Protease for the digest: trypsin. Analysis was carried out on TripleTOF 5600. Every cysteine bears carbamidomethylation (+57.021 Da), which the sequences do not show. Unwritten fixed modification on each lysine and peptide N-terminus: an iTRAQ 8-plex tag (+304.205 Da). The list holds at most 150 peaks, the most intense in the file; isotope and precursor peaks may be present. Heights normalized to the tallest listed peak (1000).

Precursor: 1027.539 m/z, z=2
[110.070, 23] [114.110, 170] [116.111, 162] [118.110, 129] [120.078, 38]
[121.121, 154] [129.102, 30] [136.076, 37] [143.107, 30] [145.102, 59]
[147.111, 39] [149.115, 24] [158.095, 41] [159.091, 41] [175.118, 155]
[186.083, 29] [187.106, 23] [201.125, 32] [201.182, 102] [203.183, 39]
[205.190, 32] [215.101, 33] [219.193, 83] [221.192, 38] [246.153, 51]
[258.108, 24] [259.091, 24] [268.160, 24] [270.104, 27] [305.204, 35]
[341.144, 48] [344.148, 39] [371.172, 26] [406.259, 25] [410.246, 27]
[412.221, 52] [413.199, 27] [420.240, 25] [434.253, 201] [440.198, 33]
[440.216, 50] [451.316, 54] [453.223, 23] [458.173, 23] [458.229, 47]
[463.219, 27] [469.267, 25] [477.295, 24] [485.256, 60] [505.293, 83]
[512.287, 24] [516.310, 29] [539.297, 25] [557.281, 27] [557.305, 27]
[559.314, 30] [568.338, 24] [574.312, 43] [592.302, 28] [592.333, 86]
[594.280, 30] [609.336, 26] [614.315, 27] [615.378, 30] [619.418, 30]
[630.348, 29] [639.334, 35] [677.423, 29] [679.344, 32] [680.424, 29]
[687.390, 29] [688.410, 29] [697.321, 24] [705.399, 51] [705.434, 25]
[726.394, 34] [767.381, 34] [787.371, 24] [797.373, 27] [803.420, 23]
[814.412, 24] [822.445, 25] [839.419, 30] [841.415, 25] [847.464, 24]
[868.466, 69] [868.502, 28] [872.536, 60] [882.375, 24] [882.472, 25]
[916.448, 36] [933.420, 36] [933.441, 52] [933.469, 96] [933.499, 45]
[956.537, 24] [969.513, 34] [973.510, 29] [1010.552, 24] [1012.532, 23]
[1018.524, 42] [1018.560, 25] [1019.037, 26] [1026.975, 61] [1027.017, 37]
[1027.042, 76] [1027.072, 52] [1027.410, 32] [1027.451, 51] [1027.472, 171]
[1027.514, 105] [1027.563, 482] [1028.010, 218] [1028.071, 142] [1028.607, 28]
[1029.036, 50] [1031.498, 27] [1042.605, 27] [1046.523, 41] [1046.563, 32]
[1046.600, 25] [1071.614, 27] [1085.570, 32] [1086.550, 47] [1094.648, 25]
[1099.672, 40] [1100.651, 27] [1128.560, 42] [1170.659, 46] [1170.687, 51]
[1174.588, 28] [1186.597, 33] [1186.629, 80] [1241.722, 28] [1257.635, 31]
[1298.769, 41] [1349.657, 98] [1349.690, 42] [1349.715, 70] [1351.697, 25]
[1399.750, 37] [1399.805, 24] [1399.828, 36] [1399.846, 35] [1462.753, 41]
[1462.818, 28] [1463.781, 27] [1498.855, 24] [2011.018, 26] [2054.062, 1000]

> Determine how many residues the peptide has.
15 amino acid residues.

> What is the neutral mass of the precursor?
(m/z − 1.00728) × 2 = 2053.063 Da.

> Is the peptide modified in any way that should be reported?
Negative.

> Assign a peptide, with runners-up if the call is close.
EASIYTGITLSEYFR
Certainty: 99%

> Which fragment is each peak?
2054.062 precursor, 434.253 b1, 114.110 reporter ion, 116.111 reporter ion, 175.118 y1, 121.121 reporter ion, 118.110 reporter ion, 592.333 b3, 505.293 b2, 868.466 b5, 485.256 y3, 705.399 b4, 458.229 y7 2+, 574.312 b3-H2O, 1349.690 y11, 1018.524 precursor-H2O 2+, 158.095 y1-NH3, 1462.753 y12, 136.076 Imm-Y, 969.513 b6, 1186.597 y10, 1085.570 y9, 687.390 b4-H2O, 797.373 y6-NH3, 406.259 a1, 814.412 y6, 477.295 a2

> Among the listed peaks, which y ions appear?
y1, y3, y6, y7, y9, y10, y11 and y12.

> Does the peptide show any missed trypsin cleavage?
Missed cleavages: none.

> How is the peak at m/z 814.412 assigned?
The peak at m/z 814.412 comes from y6, that is, the last 6 residues (LSEYFR), charge 1+.